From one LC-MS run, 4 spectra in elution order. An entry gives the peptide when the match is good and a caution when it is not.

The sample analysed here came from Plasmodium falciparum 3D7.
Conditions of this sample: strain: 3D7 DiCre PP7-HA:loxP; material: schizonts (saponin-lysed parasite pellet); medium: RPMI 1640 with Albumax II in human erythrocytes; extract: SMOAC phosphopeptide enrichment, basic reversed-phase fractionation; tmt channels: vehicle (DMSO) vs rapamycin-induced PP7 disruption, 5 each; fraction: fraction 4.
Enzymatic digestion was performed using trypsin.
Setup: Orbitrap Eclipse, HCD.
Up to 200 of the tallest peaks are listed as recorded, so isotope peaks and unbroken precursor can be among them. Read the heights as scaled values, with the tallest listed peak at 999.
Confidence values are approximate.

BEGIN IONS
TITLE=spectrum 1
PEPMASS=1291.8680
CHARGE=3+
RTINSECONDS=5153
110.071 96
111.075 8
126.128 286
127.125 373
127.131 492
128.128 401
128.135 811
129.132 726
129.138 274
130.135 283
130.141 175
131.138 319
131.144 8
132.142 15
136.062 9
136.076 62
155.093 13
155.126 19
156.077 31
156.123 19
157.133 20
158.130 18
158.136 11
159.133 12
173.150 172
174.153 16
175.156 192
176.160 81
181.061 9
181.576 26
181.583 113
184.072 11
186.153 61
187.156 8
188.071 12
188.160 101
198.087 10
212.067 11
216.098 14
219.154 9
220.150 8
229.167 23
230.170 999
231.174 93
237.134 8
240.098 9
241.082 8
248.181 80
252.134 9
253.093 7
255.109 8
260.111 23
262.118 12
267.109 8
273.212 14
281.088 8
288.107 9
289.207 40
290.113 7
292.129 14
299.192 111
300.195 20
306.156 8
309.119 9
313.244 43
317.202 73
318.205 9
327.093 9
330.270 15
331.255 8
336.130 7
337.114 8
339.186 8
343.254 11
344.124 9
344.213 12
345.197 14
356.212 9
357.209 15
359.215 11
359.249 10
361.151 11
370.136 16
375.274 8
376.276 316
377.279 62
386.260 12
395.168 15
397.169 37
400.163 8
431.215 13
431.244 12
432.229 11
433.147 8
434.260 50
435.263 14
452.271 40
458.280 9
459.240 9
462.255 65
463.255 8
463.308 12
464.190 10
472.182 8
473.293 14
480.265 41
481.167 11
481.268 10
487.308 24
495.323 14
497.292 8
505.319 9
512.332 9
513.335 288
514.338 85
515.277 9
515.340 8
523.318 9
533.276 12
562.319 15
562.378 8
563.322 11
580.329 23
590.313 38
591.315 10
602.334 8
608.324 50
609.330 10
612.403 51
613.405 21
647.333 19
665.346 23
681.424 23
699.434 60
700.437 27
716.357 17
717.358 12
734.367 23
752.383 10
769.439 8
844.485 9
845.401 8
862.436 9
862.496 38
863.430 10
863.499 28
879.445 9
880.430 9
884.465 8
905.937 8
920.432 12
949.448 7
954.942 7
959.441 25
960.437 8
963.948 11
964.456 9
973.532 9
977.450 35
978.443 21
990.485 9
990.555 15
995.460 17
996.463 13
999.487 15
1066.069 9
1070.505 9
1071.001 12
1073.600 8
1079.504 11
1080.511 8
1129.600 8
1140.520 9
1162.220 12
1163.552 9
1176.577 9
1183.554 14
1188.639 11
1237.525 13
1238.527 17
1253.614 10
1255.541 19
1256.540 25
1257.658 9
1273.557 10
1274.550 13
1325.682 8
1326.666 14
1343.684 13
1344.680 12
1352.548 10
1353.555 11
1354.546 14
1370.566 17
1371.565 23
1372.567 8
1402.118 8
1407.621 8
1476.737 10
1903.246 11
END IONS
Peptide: (tmt)-SYQGS(ph)QDYDDK(tmt)ES(ph)VNSS(ph)S(ph)QQYSVHK(tmt) - 0.15 or (tmt)-SYQGS(ph)QDYDDK(tmt)ES(ph)VNS(ph)S(ph)SQQYSVHK(tmt) - 0.15 or (tmt)-SYQGSQDYDDK(tmt)ES(ph)VNS(ph)S(ph)S(ph)QQYSVHK(tmt) - 0.15 or (tmt)-SYQGS(ph)QDYDDK(tmt)ES(ph)VNS(ph)SS(ph)QQYSVHK(tmt) - 0.15 or something else - 0.40
Marked peaks for the leading candidate:
376.28	y1
513.34	y2
612.40	y3
699.43	y4
862.50	y5
990.56	y6
317.20	b1
480.27	b2
608.32	b3
665.35	b4
359.25	y1-NH3
495.32	y2-H2O
681.42	y4-H2O
844.49	y5-H2O
973.53	y6-NH3
462.26	b2-H2O
590.31	b3-H2O
647.33	b4-H2O
734.37	b5-H3PO4
977.45	b7-H3PO4
1140.52	b8-H3PO4
1255.54	b9-H3PO4
1370.57	b10-H3PO4
289.21	a1
452.27	a2
580.33	a3
602.33	int DK(tmt)E
717.36	int DDK(tmt)E
110.07	immonium H
136.08	immonium Y
230.17	whole tag
126.13	reporter
127.13	reporter
127.13	reporter
128.13	reporter
128.14	reporter
129.13	reporter
129.14	reporter
130.14	reporter
130.14	reporter
131.14	reporter
131.14	reporter
111.08	immonium H iso1
132.14	reporter iso1
231.17	whole tag iso1
318.21	b1 iso1
377.28	y1 iso1
463.26	b2-H2O iso1
481.27	b2 iso1
514.34	y2 iso1
515.34	y2 iso2
591.32	b3-H2O iso1
609.33	b3 iso1
613.41	y3 iso1
700.44	y4 iso1
863.50	y5 iso1
1256.54	b9-H3PO4 iso1
1371.57	b10-H3PO4 iso1
1372.57	b10-H3PO4 iso2

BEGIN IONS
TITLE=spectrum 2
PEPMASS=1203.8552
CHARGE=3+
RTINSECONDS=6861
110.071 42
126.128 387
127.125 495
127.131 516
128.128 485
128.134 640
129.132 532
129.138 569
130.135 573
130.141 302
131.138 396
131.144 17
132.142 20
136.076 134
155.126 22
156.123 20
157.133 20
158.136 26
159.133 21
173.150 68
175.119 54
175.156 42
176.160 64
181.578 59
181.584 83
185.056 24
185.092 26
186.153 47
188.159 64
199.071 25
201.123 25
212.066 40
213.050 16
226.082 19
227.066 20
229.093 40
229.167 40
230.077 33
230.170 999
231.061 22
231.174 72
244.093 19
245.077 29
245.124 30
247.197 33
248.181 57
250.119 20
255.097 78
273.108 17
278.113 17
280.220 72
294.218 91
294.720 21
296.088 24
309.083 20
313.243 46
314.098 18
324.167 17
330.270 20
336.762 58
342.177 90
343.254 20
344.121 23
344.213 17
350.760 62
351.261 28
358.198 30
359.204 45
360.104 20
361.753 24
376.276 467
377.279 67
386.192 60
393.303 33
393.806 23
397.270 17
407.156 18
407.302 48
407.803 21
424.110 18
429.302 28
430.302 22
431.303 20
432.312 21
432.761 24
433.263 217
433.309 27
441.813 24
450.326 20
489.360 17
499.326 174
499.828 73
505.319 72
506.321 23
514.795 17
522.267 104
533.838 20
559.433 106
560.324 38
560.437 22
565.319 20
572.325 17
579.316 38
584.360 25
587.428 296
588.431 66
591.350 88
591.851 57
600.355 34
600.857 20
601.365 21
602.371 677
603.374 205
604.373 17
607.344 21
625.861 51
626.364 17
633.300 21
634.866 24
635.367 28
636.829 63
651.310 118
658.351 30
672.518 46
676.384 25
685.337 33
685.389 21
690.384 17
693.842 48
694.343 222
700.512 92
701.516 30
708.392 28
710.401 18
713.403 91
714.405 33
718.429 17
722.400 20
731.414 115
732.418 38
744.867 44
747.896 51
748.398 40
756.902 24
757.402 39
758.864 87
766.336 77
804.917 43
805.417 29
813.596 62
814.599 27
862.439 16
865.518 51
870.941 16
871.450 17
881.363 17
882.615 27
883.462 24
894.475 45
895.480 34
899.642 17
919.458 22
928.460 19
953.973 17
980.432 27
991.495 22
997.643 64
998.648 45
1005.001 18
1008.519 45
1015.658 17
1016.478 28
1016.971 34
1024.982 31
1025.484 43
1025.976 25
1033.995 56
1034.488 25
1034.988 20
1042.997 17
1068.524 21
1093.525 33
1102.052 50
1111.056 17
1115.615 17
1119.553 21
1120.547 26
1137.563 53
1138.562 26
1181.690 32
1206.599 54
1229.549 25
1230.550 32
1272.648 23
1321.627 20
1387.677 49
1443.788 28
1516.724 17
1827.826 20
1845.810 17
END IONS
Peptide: (tmt)-K(tmt)ILS(ph)DS(ph)DS(ph)EDNNNNDIENYEPEK(tmt) - 0.98
Marked peaks:
376.28	y1
505.32	y2
602.37	y3
731.41	y4
894.48	y5
1008.52	y6
1137.56	y7
587.43	b1
294.22	b1(2+)
700.51	b2
350.76	b2(2+)
813.60	b3
407.30	b3(2+)
584.36	y3-H2O
713.40	y4-H2O
991.50	y6-NH3
1119.55	y7-H2O
882.62	b4-H3PO4
441.81	b4-H3PO4(2+)
997.64	b5-H3PO4
499.33	b5-H3PO4(2+)
559.43	a1
672.52	a2
344.12	int DNN
407.16	int ENY
136.08	immonium Y
230.17	whole tag
126.13	reporter
127.13	reporter
127.13	reporter
128.13	reporter
128.13	reporter
129.13	reporter
129.14	reporter
130.14	reporter
130.14	reporter
131.14	reporter
131.14	reporter
132.14	reporter iso1
231.17	whole tag iso1
294.72	b1(2+) iso1
351.26	b2(2+) iso1
377.28	y1 iso1
407.80	b3(2+) iso1
499.83	b5-H3PO4(2+) iso1
506.32	y2 iso1
560.44	a1 iso1
588.43	b1 iso1
603.37	y3 iso1
604.37	y3 iso2
701.52	b2 iso1
714.41	y4-H2O iso1
732.42	y4 iso1
814.60	b3 iso1
895.48	y5 iso1
998.65	b5-H3PO4 iso1
1120.55	y7-H2O iso1
1138.56	y7 iso1

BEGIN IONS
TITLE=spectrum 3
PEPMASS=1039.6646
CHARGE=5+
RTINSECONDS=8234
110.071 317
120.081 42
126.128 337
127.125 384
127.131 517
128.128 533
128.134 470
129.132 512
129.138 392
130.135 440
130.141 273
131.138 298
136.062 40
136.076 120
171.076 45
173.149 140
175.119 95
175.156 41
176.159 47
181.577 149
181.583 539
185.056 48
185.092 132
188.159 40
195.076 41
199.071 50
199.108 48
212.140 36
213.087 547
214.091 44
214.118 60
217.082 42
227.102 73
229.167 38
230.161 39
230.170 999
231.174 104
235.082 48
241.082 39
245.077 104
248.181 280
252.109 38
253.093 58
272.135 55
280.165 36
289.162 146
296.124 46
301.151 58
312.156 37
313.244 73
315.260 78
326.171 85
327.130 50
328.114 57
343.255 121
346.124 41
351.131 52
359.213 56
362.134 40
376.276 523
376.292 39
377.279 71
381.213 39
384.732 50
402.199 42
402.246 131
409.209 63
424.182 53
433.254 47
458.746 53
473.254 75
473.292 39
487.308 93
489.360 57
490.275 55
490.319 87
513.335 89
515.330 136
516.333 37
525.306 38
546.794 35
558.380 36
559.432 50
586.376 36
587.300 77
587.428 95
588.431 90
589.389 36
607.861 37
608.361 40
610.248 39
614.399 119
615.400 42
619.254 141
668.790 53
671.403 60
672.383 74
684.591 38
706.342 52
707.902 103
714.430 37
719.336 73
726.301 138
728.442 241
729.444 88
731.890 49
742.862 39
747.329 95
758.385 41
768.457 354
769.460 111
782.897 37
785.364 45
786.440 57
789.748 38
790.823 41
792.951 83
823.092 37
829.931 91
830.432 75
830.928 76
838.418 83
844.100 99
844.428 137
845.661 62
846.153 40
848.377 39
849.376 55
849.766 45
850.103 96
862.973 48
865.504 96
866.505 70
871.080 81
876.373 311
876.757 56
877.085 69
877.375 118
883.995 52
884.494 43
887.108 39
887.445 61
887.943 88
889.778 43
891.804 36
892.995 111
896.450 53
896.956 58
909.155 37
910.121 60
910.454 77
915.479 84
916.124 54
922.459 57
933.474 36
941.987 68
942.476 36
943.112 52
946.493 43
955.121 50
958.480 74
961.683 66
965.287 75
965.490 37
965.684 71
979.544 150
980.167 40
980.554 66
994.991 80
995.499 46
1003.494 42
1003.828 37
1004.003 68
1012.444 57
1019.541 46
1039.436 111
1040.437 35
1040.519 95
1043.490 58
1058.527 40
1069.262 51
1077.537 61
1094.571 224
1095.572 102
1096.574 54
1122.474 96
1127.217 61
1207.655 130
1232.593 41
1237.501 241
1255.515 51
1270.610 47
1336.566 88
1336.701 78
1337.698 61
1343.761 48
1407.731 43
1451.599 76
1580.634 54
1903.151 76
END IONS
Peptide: (tmt)-IGSVMS(ph)EIYNRNTDVDK(tmt)S(ph)DES(ph)PLS(ph)EQNAEIDNHNVLINR - 0.40 or (tmt)-IGSVMS(ph)EIYNRNT(ph)DVDK(tmt)S(ph)DES(ph)PLSEQNAEIDNHNVLINR - 0.10 or (tmt)-IGSVMS(ph)EIYNRNT(ph)DVDK(tmt)SDES(ph)PLS(ph)EQNAEIDNHNVLINR - 0.10 or (tmt)-IGSVMS(ph)EIY(ph)NRNTDVDK(tmt)S(ph)DES(ph)PLSEQNAEIDNHNVLINR - 0.10 or something else - 0.30
Marked peaks for the leading candidate:
175.12	y1
289.16	y2
402.25	y3
515.33	y4
614.40	y5
728.44	y6
865.50	y7
433.25	y7(2+)
979.54	y8
490.28	y8(2+)
1094.57	y9
1207.66	y10
1336.70	y11
1407.73	y12
343.26	b1
487.31	b3
586.38	b4
272.14	y2-NH3
1077.54	y9-NH3
786.44	b6-H3PO4
915.48	b7-H3PO4
896.45	b14-H3PO4(2+)
1003.49	b16-H3PO4(2+)
1043.49	b16-H2O(2+)
315.26	a1
558.38	a4
110.07	immonium H
136.08	immonium Y
230.17	whole tag
126.13	reporter
127.13	reporter
127.13	reporter
128.13	reporter
128.13	reporter
129.13	reporter
129.14	reporter
130.14	reporter
130.14	reporter
131.14	reporter
231.17	whole tag iso1
516.33	y4 iso1
615.40	y5 iso1
729.44	y6 iso1
866.51	y7 iso1
896.96	b14-H3PO4(2+) iso1
980.55	y8 iso1
1004.00	b16-H3PO4(2+) iso1
1095.57	y9 iso1
1096.57	y9 iso2
1337.70	y11 iso1

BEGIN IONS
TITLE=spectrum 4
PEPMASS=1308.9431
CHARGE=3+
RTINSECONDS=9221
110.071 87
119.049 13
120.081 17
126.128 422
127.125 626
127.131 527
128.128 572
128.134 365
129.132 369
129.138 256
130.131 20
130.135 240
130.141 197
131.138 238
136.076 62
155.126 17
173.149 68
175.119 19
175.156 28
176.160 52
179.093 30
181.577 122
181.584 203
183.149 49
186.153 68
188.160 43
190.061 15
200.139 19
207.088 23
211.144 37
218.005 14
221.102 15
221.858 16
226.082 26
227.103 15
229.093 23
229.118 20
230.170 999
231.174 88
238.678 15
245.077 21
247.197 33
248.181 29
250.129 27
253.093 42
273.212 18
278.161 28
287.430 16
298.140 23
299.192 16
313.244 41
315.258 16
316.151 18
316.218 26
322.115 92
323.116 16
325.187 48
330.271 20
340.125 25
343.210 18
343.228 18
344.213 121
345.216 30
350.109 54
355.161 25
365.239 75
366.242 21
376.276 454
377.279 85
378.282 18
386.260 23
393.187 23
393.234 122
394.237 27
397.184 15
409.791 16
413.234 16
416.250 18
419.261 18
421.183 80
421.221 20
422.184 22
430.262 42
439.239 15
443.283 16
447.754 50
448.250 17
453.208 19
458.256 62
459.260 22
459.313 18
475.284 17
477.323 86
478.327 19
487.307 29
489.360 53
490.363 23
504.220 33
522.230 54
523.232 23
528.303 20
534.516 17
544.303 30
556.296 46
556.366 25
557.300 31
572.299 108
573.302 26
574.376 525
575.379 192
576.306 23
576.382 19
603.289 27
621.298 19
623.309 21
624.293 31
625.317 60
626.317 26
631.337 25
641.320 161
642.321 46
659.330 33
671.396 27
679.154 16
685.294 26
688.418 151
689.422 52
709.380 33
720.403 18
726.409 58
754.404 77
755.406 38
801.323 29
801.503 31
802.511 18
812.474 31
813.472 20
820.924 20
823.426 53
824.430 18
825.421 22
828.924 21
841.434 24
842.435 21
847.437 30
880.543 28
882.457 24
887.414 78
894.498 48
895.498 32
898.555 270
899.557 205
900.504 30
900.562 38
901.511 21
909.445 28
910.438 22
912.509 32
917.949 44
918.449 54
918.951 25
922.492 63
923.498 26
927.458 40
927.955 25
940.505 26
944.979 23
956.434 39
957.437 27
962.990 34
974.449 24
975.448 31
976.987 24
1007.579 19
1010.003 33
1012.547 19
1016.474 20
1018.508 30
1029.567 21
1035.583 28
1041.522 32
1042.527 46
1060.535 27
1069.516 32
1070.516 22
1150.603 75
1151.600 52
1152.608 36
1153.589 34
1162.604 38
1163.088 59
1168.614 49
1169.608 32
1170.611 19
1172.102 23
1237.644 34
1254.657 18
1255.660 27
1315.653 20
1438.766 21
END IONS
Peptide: (tmt)-NNNSIS(ph)VLDYTVS(ph)HDVT(ph)LDENNIPLNPTK(tmt) - 0.15 or (tmt)-NNNSIS(ph)VLDY(ph)TVSHDVT(ph)LDENNIPLNPTK(tmt) - 0.10 or (tmt)-NNNSIS(ph)VLDYT(ph)VSHDVT(ph)LDENNIPLNPTK(tmt) - 0.10 or (tmt)-NNNSIS(ph)VLDY(ph)TVS(ph)HDVTLDENNIPLNPTK(tmt) - 0.10 or something else - 0.55
Marked peaks for the leading candidate:
376.28	y1
477.32	y2
574.38	y3
688.42	y4
801.50	y5
898.56	y6
344.21	b1
458.26	b2
572.30	b3
659.33	b4
459.31	y2-H2O
556.37	y3-H2O
671.40	y4-NH3
880.54	y6-H2O
641.32	b4-H2O
754.40	b5-H2O
841.43	b6-H3PO4
940.51	b7-H3PO4
1168.61	b9-H3PO4
316.22	a1
430.26	a2
544.30	a3
631.34	a4
325.19	int NIP
110.07	immonium H
136.08	immonium Y
230.17	whole tag
126.13	reporter
127.13	reporter
127.13	reporter
128.13	reporter
128.13	reporter
129.13	reporter
129.14	reporter
130.13	reporter
130.14	reporter
130.14	reporter
131.14	reporter
231.17	whole tag iso1
345.22	b1 iso1
377.28	y1 iso1
378.28	y1 iso2
459.26	b2 iso1
478.33	y2 iso1
573.30	b3 iso1
575.38	y3 iso1
576.38	y3 iso2
642.32	b4-H2O iso1
689.42	y4 iso1
755.41	b5-H2O iso1
802.51	y5 iso1
842.44	b6-H3PO4 iso1
899.56	y6 iso1
900.56	y6 iso2
1169.61	b9-H3PO4 iso1
1170.61	b9-H3PO4 iso2